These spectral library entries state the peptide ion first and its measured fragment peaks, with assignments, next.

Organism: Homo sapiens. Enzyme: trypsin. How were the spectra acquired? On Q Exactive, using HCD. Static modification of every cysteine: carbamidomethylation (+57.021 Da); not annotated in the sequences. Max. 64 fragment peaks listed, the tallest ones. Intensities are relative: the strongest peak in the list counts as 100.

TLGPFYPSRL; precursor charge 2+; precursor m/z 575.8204
125.071 8
127.087 19 <internal GP-CO>
129.103 6
130.066 4
136.076 11 <imm Y>
142.123 4
143.118 6
155.082 34 <internal GP>
158.093 3
159.092 12
169.134 3
173.129 3
175.119 10
187.144 100 <a2>
215.139 20 <b2>
217.134 17 <internal PF-CO>
219.113 3
224.103 3
242.114 8
245.128 17 <internal PF>
254.150 3 <b3-H2O>
256.145 25
262.151 20
272.161 4 <b3>
274.155 7
283.144 5
284.140 24
302.150 22 <internal GPF>
341.161 4
359.204 7
375.237 3 <y3>
391.195 4
397.225 4
400.199 10
408.192 4 <internal PFY>
410.183 2
420.191 2
428.192 4
437.218 12
440.240 14 <y7²⁺>
455.262 9 <y4-NH3>
465.213 3 <internal GPFY>
468.261 4
468.752 2 <y8²⁺>
472.288 87 <y4>
503.263 5
513.285 3
522.269 4
538.262 16
541.274 3
544.798 4
609.300 55
618.326 3 <y5-NH3>
635.352 50 <y5>
669.338 2
722.384 47
766.385 3
782.420 37 <y6>
823.408 8
879.473 20 <y7>
908.463 23
919.468 4 <y8-NH3>
936.494 78 <y8>
1005.515 2
Reliability: 99%

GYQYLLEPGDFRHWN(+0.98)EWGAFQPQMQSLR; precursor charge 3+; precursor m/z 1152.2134
136.076 29 <imm Y>
143.845 6
143.902 10
143.957 7
159.092 9 <imm W>
175.119 20 <y1>
175.308 5
193.097 52 <a2>
221.092 37 <b2>
238.119 10
249.160 8 <internal YL-CO>
264.134 14 <internal YQ-CO>
277.155 17 <internal YL>
292.129 27 <internal YQ>
294.951 6
349.151 98 <b3>
375.236 4 <y3>
388.188 14
405.214 11 <internal QYL>
417.214 12
445.208 8
462.235 10
484.217 11 <a4>
512.215 41 <b4>
558.294 6
573.278 6 <internal PGDFR>
580.276 19
597.305 12 <a5>
625.301 22 <b5>
738.382 8 <b6>
742.344 16
842.422 6 <y7-NH3>
859.444 44 <y7>
868.421 8
896.419 10
987.505 10 <y8>
1011.444 40
1134.574 9 <y9>
1140.486 16
1160.049 59 <y18²⁺>
1246.073 5 <y20²⁺>
1253.576 13
1262.639 12 <y11>
1264.625 4
1266.579 10 <b11-NH3>
1285.594 8 <y21-H2O²⁺>
1286.102 15 <y21-H2O²⁺ iso1>
1294.608 100 <y21²⁺>
1350.119 9 <y22-H2O²⁺>
1350.620 18 <y22-NH3²⁺>
1359.131 30 <y22²⁺>
1366.657 6
1367.647 8
1407.656 9
1415.668 40 <y23²⁺>
1448.701 20 <y12>
1472.210 18 <y24²⁺>
1530.718 6
1553.740 14 <y25²⁺>
1559.723 6 <b13-NH3>
1577.756 85 <y13>
1692.787 26 <y14>
1879.854 6
2016.933 7
Reliability: 98%